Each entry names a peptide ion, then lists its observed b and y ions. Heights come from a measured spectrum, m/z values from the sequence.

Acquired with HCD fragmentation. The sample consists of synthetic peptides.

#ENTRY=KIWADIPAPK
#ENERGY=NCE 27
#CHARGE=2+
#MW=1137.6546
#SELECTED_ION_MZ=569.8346
Product m/z|relative abundance|annotation
147.113|3|y1
242.186|13|b2
244.166|25|y2
315.203|2|y3
412.255|21|y4
412.737|1|b7++
428.266|5|b3
449.245|3|y8++
499.303|2|b4
505.787|2|y9++
525.340|19|y5
614.330|10|b5
640.366|9|y6
711.404|22|y7
727.414|11|b6
824.466|1|b7
895.504|21|b8
897.483|100|y8
1010.567|34|y9

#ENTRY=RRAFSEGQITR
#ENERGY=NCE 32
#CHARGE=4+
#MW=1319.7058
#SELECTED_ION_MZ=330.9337
Product m/z|relative abundance|annotation
157.108|9|b2++
175.119|71|y1
192.627|6|b3++
266.161|8|b4++
276.167|100|y2
309.677|34|b5++
374.198|41|b6++
389.251|38|y3
402.709|31|b7++
466.738|20|b8++
531.315|3|b4
574.331|2|y5
618.347|2|b5
703.373|2|y6
804.411|3|b7

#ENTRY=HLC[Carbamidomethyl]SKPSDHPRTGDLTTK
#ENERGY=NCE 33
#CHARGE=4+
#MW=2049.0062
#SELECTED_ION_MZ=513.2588
Product m/z|relative abundance|annotation
147.113|72|y1
248.160|32|y2
251.150|52|b2
463.213|27|b8++
475.576|61|y13+++
498.213|16|b4
530.248|40|b14+++
531.743|23|b9++
563.304|59|y10++
600.628|15|y16+++
601.625|14|b16+++
620.818|15|y11++
626.308|27|b5
638.323|23|y17+++
664.334|35|y12++
712.860|100|y13++
723.361|13|b6
851.410|13|b15++

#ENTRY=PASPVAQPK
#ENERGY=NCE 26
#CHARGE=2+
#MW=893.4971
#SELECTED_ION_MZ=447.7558
Product m/z|relative abundance|annotation
147.113|1|y1
169.097|65|b2
244.166|25|y2
256.129|52|b3
320.195|19|y6++
353.182|1|b4
363.711|12|y7++
372.224|6|y3
443.261|12|y4
452.250|3|b5
523.287|2|b6
542.330|10|y5
639.382|86|y6
651.346|7|b7
726.414|100|y7
797.452|51|y8

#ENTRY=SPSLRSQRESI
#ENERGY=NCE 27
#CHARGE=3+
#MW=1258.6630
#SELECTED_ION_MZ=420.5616
Product m/z|relative abundance|annotation
132.102|1|y1
185.092|6|b2
219.134|1|y2
272.124|1|b3
438.238|3|y7++
494.780|9|y8++
504.278|1|y4
521.275|2|b9++
538.296|100|y9++
564.791|1|b10++
586.823|41|y10++
632.336|1|y5
719.368|1|y6

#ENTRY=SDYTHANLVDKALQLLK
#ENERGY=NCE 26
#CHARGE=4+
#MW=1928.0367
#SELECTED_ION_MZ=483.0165
Product m/z|relative abundance|annotation
147.113|11|y1
187.144|1|y3++
203.066|27|b2
260.197|5|y2
302.622|1|b5++
373.281|1|y3
407.281|5|y7++
464.795|9|y8++
488.296|26|y13+++
501.340|5|y4
514.329|7|y9++
521.979|28|y14+++
570.871|2|y10++
576.333|100|y15+++
614.424|6|y5
614.676|47|y16+++
627.893|2|y11++
663.411|15|y12++
685.461|11|y6
731.941|19|y13++
782.464|8|y14++
928.583|6|y8

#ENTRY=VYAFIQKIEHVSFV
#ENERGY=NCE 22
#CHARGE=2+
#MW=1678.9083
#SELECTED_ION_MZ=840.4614
Product m/z|relative abundance|annotation
263.139|18|b2
265.155|12|y2
334.176|20|b3
352.187|7|y3
451.255|8|y4
481.245|16|b4
588.314|22|y5
594.329|12|b5
615.338|33|b10++
664.872|100|b11++
673.877|17|y11++
708.388|73|b12++
709.396|26|y12++
717.357|8|y6
722.387|8|b6
781.922|72|b13++
790.927|20|y13++
830.441|10|y7
850.482|7|b7
958.536|13|y8
963.566|11|b8
1086.594|15|y9
1092.609|17|b9
1199.678|12|y10
1229.668|9|b10
1328.736|9|b11
1346.747|5|y11
1417.784|3|y12

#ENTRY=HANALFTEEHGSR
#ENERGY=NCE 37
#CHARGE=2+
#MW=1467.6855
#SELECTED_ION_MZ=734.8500
Product m/z|relative abundance|annotation
175.119|39|y1
209.103|100|b2
323.146|23|b3
456.231|37|y4
507.267|19|b5
815.364|34|y7
962.433|46|y8
1075.517|38|y9
1146.554|24|y10
1260.597|80|y11
1331.634|27|y12

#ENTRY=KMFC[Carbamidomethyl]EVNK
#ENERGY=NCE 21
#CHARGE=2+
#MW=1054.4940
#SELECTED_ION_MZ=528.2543
Product m/z|relative abundance|annotation
147.113|25|y1
260.143|19|b2
261.156|25|y2
360.224|12|y3
398.687|2|y6++
407.211|8|b3
455.202|2|b7++
464.207|7|y7++
489.267|5|y4
567.242|3|b4
649.297|15|y5
696.284|12|b5
795.353|24|b6
796.366|75|y6
909.396|20|b7
927.406|100|y7

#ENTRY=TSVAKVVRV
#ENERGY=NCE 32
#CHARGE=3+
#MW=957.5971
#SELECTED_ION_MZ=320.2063
Product m/z|relative abundance|annotation
189.087|9|b2
236.666|1|y4++
274.187|25|y2
300.713|13|y5++
336.232|19|y6++
373.256|77|y3
385.766|4|y7++
429.282|5|y8++
472.324|100|y4
600.419|48|y5
671.456|88|y6

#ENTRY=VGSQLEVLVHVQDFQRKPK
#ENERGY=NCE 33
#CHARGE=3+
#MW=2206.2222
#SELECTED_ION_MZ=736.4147
Product m/z|relative abundance|annotation
147.113|43|y1
157.097|25|b2
244.129|12|b3
244.166|25|y2
372.188|16|b4
573.325|12|y9++
641.854|42|y10++
656.420|11|y5
691.389|34|y11++
747.931|46|y12++
797.465|57|y13++
861.986|99|y14++
918.516|100|y7
918.528|100|y15++
1046.574|42|y8
1054.584|56|y18++
1145.643|23|y9
1282.702|36|y10
1381.770|11|y11